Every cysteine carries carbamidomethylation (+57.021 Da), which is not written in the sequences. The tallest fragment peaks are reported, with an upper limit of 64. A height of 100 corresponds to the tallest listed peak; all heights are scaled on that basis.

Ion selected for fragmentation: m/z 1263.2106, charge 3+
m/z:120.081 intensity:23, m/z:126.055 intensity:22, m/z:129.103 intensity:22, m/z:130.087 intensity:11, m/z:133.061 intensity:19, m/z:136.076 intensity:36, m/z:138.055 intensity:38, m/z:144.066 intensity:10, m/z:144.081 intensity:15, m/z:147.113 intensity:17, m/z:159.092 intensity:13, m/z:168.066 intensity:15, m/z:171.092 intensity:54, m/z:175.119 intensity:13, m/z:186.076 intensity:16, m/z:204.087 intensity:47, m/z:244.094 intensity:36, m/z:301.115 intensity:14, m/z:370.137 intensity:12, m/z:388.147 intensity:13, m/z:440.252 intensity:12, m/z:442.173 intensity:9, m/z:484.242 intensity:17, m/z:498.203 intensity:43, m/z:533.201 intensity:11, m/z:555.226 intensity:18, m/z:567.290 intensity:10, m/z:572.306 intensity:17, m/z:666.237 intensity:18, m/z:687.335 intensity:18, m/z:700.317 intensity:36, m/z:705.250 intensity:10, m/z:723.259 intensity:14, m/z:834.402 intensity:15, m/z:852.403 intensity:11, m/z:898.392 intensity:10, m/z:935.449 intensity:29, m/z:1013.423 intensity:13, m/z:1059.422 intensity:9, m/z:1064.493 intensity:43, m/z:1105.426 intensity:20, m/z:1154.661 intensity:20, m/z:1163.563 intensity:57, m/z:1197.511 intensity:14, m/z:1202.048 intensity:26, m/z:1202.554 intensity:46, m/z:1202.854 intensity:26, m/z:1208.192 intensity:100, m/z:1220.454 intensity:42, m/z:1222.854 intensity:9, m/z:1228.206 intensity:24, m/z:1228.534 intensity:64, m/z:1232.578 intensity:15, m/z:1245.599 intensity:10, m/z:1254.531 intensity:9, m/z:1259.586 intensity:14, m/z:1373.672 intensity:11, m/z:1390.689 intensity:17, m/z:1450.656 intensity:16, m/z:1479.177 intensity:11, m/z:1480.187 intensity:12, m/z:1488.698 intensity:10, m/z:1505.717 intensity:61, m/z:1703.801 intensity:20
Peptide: DQGSYDGPPGMDPGTLDTDWDQVVETFDDMNLKE
Est. probability: 0.60
Precursor neutral mass: 3786.610 Da
Peak identities: 244.094 [b_2]; 301.115 [b_3]; 388.147 [b_4]; 666.237 [b_6]; 723.259 [b_7]; 1105.426 [b_11]; 1220.454 [b_12]; 370.137 [b_4-H2O]; 533.201 [b_5-H2O]; 705.250 [b_7-H2O]; 120.081 [imm. F]; 136.076 [imm. Y]; 159.092 [imm. W]

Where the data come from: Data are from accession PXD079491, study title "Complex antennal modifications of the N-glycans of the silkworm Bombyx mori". The sample was prepared from Bombyx mori. Conditions of this sample: extract: HILIC glycopeptide enrichment, trypsin in-solution digest. The peptides come from proteins digested with trypsin. Spectra were recorded on Q Exactive HF using HCD fragmentation.